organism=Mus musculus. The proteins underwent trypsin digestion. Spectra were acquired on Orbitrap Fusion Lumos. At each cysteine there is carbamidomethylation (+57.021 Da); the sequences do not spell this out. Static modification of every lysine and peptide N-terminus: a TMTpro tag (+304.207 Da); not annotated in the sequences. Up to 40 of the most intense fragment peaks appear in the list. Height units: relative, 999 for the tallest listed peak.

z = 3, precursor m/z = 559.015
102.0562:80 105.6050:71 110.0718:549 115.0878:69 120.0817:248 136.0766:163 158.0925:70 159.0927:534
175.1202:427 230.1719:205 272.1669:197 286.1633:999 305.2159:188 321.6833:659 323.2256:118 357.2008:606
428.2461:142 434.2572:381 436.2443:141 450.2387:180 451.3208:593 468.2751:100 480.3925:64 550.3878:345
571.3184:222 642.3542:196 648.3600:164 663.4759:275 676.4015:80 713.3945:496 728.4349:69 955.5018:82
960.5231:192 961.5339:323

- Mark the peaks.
  451.3208 is y(1) +K; 550.3878 is y(2) +V; 663.4759 is y(3) +L; 434.2572 is b(1) +E; 571.3184 is b(2) +H; 286.1633 is b(2) 2+; 642.3542 is b(3) +A; 321.6833 is b(3) 2+; 713.3945 is b(4) +A; 357.2008 is b(4) 2+; 450.2387 is b(5) 2+ +W; 102.0562 is E immonium; 110.0718 is H immonium; 159.0927 is W immonium; 305.2159 is whole tag

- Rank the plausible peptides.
  EHAAWLLVK
ID confidence: firm, 99%
Also possible: n/a

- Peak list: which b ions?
  b1, b2, b3, b4 and b5.